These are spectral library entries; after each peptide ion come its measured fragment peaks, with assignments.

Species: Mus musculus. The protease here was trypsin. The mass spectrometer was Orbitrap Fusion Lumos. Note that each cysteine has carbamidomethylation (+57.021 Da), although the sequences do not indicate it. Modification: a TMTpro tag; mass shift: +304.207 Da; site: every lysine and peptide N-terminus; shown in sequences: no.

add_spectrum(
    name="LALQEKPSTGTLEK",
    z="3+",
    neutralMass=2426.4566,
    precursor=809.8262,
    mz_array=[110.0443, 110.0709, 111.7511, 115.3255, 116.3532, 116.9775, 119.2123, 125.7869, 136.0753, 140.9640, 148.0922, 153.6621, 157.1080, 158.0920, 160.7933, 173.1492, 175.1185, 175.1562, 185.0916, 185.1642, 209.8148, 211.8598, 230.1697, 232.1767, 244.1497, 290.2478, 305.2139, 323.2239, 336.1636, 376.2521, 388.2873, 390.3028, 400.6026, 418.2976, 451.3194, 463.8737, 480.7936, 489.3344, 548.3707, 560.7807, 562.3504, 571.3148, 580.3609, 602.4193, 632.0966, 649.3426, 678.9499, 693.4459, 730.4769, 763.2744, 824.4344, 851.5135, 859.5201, 1135.6786, 1136.6501, 1137.1715, 1209.8319, 1291.8201, 1458.6876, 1462.7053, 1464.6976],
    intensity_array=[48, 254, 53, 61, 56, 64, 53, 60, 227, 75, 68, 63, 81, 117, 83, 84, 400, 85, 85, 84, 84, 71, 999, 136, 88, 83, 962, 184, 87, 98, 580, 379, 95, 745, 855, 90, 110, 463, 133, 105, 188, 94, 129, 461, 97, 96, 99, 167, 278, 113, 103, 97, 205, 125, 756, 140, 216, 253, 220, 957, 189],
    annotation=["", "", "", "", "", "", "", "", "", "", "", "", "", "", "", "", "", "", "", "", "", "", "", "", "", "", "tag ion", "", "", "", "", "a1", "", "b1", "y1", "", "", "b2", "", "", "y2-H2O", "", "y2", "b3", "", "", "", "y3", "b4", "", "", "y5", "b5", "", "y8", "", "", "b6", "", "", ""]
)
Confidence: 0.99

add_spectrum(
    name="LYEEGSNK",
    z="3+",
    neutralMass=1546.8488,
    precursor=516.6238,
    mz_array=[110.0711, 120.0805, 136.0755, 169.0605, 175.1187, 181.0968, 194.6472, 200.1027, 201.0867, 222.2367, 230.1698, 232.1766, 235.1185, 241.0815, 242.0767, 259.0912, 304.2110, 305.2141, 312.1774, 323.2246, 375.2847, 387.2846, 388.2881, 390.3032, 403.2796, 417.2950, 418.2980, 434.2565, 450.3163, 451.3194, 461.3036, 468.2769, 502.3481, 505.3300, 533.3246, 548.3356, 548.3718, 553.3661, 564.3602, 565.3622, 580.3588, 581.3611, 605.3512, 616.3903, 622.3776, 652.3940, 682.4085, 692.3517, 699.3986, 709.4059, 710.4032, 717.4091, 811.4504, 839.4453, 871.5049, 874.5100, 876.5188, 877.5057, 896.4656, 955.5569, 1052.6097, 1149.6617, 1389.8646, 1497.8767],
    intensity_array=[252, 88, 459, 48, 182, 56, 65, 97, 98, 133, 296, 64, 121, 105, 50, 62, 106, 626, 82, 208, 65, 51, 413, 224, 213, 157, 999, 234, 99, 803, 88, 72, 190, 50, 247, 119, 86, 126, 49, 244, 190, 734, 58, 406, 217, 74, 136, 70, 142, 157, 669, 120, 58, 109, 101, 75, 86, 108, 73, 215, 223, 119, 62, 70],
    annotation=["", "", "imm Y", "", "", "", "", "", "", "", "", "", "", "int EE-H2O", "", "int EE", "", "tag ion", "", "", "", "", "", "a1", "", "", "b1", "", "", "y1", "", "", "", "", "", "y2-NH3", "", "a2", "", "y2", "", "b2", "", "", "", "y3", "a3", "", "", "", "b3", "", "a4", "b4", "", "", "", "", "b5", "", "", "", "", ""]
)
Confidence: 0.99

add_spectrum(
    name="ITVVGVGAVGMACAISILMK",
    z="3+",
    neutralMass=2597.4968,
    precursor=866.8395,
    mz_array=[110.0708, 120.0802, 136.0751, 171.1122, 173.1279, 175.1183, 181.0964, 181.5790, 199.1070, 201.1226, 204.0797, 214.1178, 228.1335, 229.1176, 230.1694, 232.0741, 280.1647, 285.1548, 303.1114, 305.2136, 323.2240, 359.2438, 376.2505, 388.2869, 414.1794, 418.2974, 442.2759, 451.3187, 492.3139, 519.3453, 564.4009, 582.3589, 618.4126, 624.3110, 628.3384, 665.3982, 695.4423, 717.4812, 774.5024, 808.5248, 835.4607, 842.4326, 849.3970, 850.3878, 851.4598, 873.5701, 895.5585, 913.4717, 930.5919, 1001.6287, 1008.6403, 1061.5369, 1100.6965, 1139.7031, 1144.6685, 1157.7163, 1216.7072, 1288.6450, 1359.7953, 1443.8105, 1591.8844, 1719.9227, 1732.9071, 1978.0208],
    intensity_array=[59, 202, 126, 62, 40, 80, 75, 44, 61, 67, 43, 52, 60, 61, 188, 97, 43, 57, 46, 184, 40, 69, 51, 93, 43, 244, 45, 796, 49, 83, 53, 485, 269, 60, 53, 71, 436, 391, 737, 119, 60, 43, 67, 43, 42, 551, 296, 74, 999, 826, 57, 59, 478, 66, 83, 625, 106, 42, 42, 319, 68, 164, 188, 84],
    annotation=["", "", "", "int AV", "int TV-CO", "", "", "", "", "int TV", "int AC-CO", "int GVG", "int VGA", "", "", "int AC", "", "int GVGA", "int ACA", "tag ion", "", "", "", "", "", "b1", "", "y1", "", "b2", "", "y2", "b3", "", "", "", "y3", "b4", "b5", "y4", "", "", "", "", "", "b6", "y5", "", "b7", "b8", "y6", "", "b9", "b10-H2O", "", "b10", "", "", "b12", "", "", "", "", ""]
)
Confidence: 0.99

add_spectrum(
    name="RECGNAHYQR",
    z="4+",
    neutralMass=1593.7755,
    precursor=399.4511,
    mz_array=[110.0711, 111.0438, 112.0867, 115.0863, 116.0704, 136.0754, 157.1081, 158.0921, 175.1187, 181.0968, 209.1029, 226.1181, 230.1698, 241.1290, 261.0977, 268.1400, 269.1240, 273.1343, 286.1507, 292.1287, 301.1291, 303.1771, 305.2140, 322.2405, 323.2244, 367.7272, 388.2874, 406.2614, 411.1768, 431.2031, 432.1869, 444.2193, 444.2884, 449.2133, 451.3192, 466.2400, 487.2611, 515.2560, 566.3460, 573.3306, 578.3249, 603.2986, 630.2820, 674.3369, 738.3369, 746.2980, 750.3857, 762.3188, 764.3259, 766.3315, 779.4142, 805.3598, 807.3665, 807.4095, 808.3698, 809.3738, 837.3680, 876.4294, 893.4563, 904.4240, 921.4512, 964.4935, 992.4872, 1101.5532],
    intensity_array=[999, 43, 54, 48, 53, 368, 39, 100, 416, 85, 41, 32, 64, 46, 37, 62, 76, 47, 131, 73, 74, 198, 252, 42, 65, 32, 82, 43, 36, 59, 47, 44, 47, 56, 320, 735, 70, 45, 42, 47, 42, 285, 39, 58, 50, 36, 34, 47, 91, 113, 79, 69, 56, 43, 69, 176, 53, 67, 288, 45, 523, 417, 66, 47],
    annotation=["imm H", "", "imm R-NH3", "", "", "imm Y", "y1-H2O", "y1-NH3", "y1", "", "int AH", "", "", "", "", "", "", "int HY-CO", "y2-NH3", "int YQ", "int HY", "y2", "tag ion", "", "", "", "", "", "", "", "", "", "", "y3-NH3", "", "y3", "", "", "", "b2-NH3", "", "y4", "", "y5", "", "", "b3", "", "", "", "a4", "", "", "b4", "", "", "", "", "a5", "b5-NH3", "b5", "a6", "b6", ""]
)
Confidence: 0.99